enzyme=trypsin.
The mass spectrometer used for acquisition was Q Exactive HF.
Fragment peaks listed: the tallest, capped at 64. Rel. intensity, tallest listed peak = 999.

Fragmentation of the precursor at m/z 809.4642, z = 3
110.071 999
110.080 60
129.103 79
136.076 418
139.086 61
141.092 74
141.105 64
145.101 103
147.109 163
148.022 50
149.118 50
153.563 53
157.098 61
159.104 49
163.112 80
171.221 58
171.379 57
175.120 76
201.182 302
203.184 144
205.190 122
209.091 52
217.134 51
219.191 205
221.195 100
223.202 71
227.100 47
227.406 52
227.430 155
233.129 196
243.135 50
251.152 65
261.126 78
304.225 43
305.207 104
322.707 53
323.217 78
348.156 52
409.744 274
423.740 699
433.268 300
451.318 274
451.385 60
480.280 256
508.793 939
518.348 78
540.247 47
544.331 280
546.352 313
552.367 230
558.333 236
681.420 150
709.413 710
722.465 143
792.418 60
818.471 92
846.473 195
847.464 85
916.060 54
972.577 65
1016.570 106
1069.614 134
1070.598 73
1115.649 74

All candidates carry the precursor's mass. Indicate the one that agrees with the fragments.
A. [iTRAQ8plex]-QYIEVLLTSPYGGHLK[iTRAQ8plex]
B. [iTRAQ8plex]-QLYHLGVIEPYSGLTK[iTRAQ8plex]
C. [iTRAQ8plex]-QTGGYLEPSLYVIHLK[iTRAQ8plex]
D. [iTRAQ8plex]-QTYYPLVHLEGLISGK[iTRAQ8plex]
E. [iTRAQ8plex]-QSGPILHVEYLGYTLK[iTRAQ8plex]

Option B. Matches among the b and y ions: 3 for A, 15 for B, 2 for C, 3 for D and 2 for E.

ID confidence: 99%
Matched peaks:
Imm-H 110.071
b6^2 508.793
b3 709.413
b4^2 423.740
Imm-Y 136.076
b2 546.352
b1 433.268
y1 451.318
b5^2 480.280
b7^2 558.333
y2 552.367
b4 846.473
a3 681.420
y4 722.465
y7 1069.614
b6 1016.570
int GV-28 129.103
a2 518.348
b7 1115.649
y6 972.577
int GV 157.098
int EP-18 209.091
int PYS 348.156
int IE 243.135
int EP 227.100